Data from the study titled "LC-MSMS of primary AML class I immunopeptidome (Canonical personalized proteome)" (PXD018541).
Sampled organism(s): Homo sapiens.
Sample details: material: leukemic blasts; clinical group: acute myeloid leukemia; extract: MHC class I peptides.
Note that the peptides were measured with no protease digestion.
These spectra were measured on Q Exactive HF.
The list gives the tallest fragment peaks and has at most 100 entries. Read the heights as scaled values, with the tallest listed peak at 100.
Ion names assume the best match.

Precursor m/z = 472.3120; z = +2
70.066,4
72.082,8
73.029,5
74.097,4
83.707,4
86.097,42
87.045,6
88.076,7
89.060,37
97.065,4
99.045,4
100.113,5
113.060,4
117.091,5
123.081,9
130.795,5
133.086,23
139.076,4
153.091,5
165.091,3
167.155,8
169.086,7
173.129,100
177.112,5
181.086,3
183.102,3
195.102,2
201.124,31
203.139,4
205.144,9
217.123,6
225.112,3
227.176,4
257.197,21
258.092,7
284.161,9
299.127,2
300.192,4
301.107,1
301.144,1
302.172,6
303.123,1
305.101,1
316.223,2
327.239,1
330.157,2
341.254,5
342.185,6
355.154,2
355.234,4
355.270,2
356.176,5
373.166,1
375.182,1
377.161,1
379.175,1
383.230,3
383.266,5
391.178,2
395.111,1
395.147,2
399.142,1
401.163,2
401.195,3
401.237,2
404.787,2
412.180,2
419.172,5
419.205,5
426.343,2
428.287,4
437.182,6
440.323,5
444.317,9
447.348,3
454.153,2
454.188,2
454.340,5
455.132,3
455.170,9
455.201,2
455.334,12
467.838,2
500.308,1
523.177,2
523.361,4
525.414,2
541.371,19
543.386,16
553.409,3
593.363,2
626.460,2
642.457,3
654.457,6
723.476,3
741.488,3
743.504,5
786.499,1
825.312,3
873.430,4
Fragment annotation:
- 203.139: y(2)+ +LA
- 316.223: y(3)+ +L
- 444.317: y(4)+ +K
- 543.386: y(5)+ +V
- 642.457: y(6)+ +V
- 743.504: y(7)+ +T
- 201.124: b(2)+ +SL
- 302.172: b(3)+ +T
- 401.237: b(4)+ +V
- 500.308: b(5)+ +V
- 741.488: b(7)+ +KL
- 284.161: b(3)-H2O+
- 383.230: b(4)-H2O+
- 723.476: b(7)-H2O+
- 173.129: a(2)+
- 300.192: TVV internal
- 327.239: VVK internal
- 341.254: VKL internal
- 355.270: KLL internal
- 428.287: TVVK internal
- 440.323: VVKL internal
- 454.340: VKLL internal
- 72.082: Imm-V
- 86.097: Imm-L/I
Shortlist:
1. SLTVVKLLA (99%)
Modified residues: none
Chemical formula: C44H82N10O12
Precursor mass error: -2.0 ppm
Matched intensity: 42%
Taxon: Homo sapiens
Precursor neutral mass: 942.609 Da
Order taken from the database: S1-L2, L8-A9